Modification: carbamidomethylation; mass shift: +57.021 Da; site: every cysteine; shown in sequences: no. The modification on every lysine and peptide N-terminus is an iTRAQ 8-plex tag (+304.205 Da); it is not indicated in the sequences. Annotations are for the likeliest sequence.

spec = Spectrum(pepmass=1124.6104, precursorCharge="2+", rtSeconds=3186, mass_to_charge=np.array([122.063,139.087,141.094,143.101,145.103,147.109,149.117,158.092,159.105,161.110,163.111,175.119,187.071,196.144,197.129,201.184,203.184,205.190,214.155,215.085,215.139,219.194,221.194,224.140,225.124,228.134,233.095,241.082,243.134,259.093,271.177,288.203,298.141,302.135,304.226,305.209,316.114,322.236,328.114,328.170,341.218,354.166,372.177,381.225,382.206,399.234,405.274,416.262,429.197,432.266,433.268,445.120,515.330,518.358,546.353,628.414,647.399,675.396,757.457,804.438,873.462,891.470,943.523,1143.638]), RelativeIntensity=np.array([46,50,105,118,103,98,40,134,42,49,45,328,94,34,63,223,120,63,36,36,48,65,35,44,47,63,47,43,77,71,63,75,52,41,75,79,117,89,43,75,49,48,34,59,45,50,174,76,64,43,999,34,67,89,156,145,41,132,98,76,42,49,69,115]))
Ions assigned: 175.119: y1 +R | 288.203: y2 +L | 416.262: y3 +Q | 515.330: y4 +V | 628.414: y5 +L | 757.457: y6 +E | 943.523: y8 +GE | 1143.638: y10 +SL | 433.268: b1 +Q | 546.353: b2 +L | 675.396: b3 +E | 804.438: b4 +E | 891.470: b5 +S | 158.092: y1-NH3 | 271.177: y2-NH3 | 399.234: y3-NH3 | 873.462: b5-H2O | 405.274: a1 | 518.358: a2 | 647.399: a3 | 187.071: int GE | 215.139: int LE-CO | 225.124: int LE-H2O | 228.134: int VQ | 241.082: int EE-H2O | 243.134: int LE | 259.093: int EE | 302.135: int SVD | 316.114: int GEE | 341.218: int LVQ | 354.166: int LEE-H2O | 372.177: int LEE | 429.197: int LGEE | 305.209: tag ion
Likeliest peptide: QLEESVDSLGEELVQLR
Conf.: 0.90
Other candidates: none close
Elemental formula: C89[13C]7H162N25[15N]O35
Precursor mass error: +7.2 ppm
Intensity explained: 66%
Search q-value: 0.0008
Precursor neutral mass: 2247.206 Da
Order taken from the database: V6-D7, S8-L9, G10-E11

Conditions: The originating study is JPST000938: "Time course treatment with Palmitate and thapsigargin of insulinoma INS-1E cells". Organism: Rattus rattus. The sample: material: INS-1E insulinoma cells; strain: INS-1E. Digest: trypsin. The fragmentation method was HCD, and the measurements were made on LTQ Orbitrap Velos.